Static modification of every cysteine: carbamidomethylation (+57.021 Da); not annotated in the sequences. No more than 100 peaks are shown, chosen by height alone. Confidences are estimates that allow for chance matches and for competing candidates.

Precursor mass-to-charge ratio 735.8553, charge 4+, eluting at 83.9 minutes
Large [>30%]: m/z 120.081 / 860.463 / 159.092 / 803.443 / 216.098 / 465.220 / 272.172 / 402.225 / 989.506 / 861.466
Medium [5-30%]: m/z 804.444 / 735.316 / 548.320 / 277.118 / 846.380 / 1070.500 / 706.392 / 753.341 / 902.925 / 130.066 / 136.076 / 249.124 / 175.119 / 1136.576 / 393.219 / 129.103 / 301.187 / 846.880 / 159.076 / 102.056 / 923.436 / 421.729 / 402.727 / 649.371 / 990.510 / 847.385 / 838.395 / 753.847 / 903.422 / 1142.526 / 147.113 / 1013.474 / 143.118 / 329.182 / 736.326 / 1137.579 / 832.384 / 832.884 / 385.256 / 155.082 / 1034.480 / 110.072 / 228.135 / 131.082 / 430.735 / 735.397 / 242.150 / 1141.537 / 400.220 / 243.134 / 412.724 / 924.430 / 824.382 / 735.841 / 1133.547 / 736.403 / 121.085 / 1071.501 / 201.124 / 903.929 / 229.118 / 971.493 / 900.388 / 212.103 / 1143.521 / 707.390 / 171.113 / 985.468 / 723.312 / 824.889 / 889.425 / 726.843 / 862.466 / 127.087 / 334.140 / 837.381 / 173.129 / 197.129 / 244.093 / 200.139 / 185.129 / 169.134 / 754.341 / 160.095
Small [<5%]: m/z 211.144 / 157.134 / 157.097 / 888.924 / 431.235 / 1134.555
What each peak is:
m/z 175.119: y1
m/z 272.172: y2
m/z 385.256: y3
m/z 548.320: y4
m/z 649.371: y5
m/z 706.392: y6
m/z 803.443: y7
m/z 402.225: y7²⁺
m/z 860.463: y8
m/z 430.735: y8²⁺
m/z 989.506: y9
m/z 1136.576: y10
m/z 277.118: b2
m/z 1034.480: b9
m/z 1133.547: b10
m/z 753.341: b14²⁺
m/z 846.380: b15²⁺
m/z 902.925: b16²⁺
m/z 393.219: y7-H2O²⁺
m/z 421.729: y8-H2O²⁺
m/z 971.493: y9-H2O
m/z 837.381: b15-H2O²⁺
m/z 249.124: a2
m/z 127.087: int GP-CO
m/z 131.082: int GT-CO
m/z 143.118: int VA-CO
m/z 155.082: int GP
m/z 159.076: int GT
m/z 171.113: int VA
m/z 211.144: int IP
m/z 212.103: int GPG
m/z 228.135: int VAG
m/z 244.093: int AGD
m/z 334.140: int FEG
m/z 400.220: int GDKV
m/z 102.056: Imm-E
m/z 120.081: Imm-F
m/z 136.076: Imm-Y
m/z 159.092: Imm-W
m/z 121.085: Imm-F 13C
m/z 160.095: Imm-W 13C
m/z 402.727: y7²⁺ 13C
m/z 431.235: y8²⁺ 13C
m/z 707.390: y6 13C
m/z 753.847: b14²⁺ 13C
m/z 804.444: y7 13C
m/z 846.880: b15²⁺ 13C
m/z 847.385: b15²⁺ 13C2
m/z 861.466: y8 13C
m/z 862.466: y8 13C2
m/z 903.422: b16²⁺ 13C
m/z 903.929: b16²⁺ 13C2
m/z 990.510: y9 13C
m/z 1134.555: b10 13C
m/z 1137.579: y10 13C
Call: FEDKDGDKVVAGDEWLFEGPGTYIPR (confidence 0.99)
Elemental formula: C134H194N32O43; Monoisotopic mass: 2939.3978 Da; Precursor error: -1.9 ppm; Bond coverage: 15 of 25; Protein match: Major vault protein (MVP, Q14764); Residues: 129-154; Species: Homo sapiens; Measured neutral mass: 2939.392 Da; Order taken from the database: F1-E2, D3-V9, A11-E14

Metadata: Species of origin: Homo sapiens. Sample conditions: material: kidney tissue; method: LC-MS/MS, Q Exactive HF. Precursor fragmentation: HCD.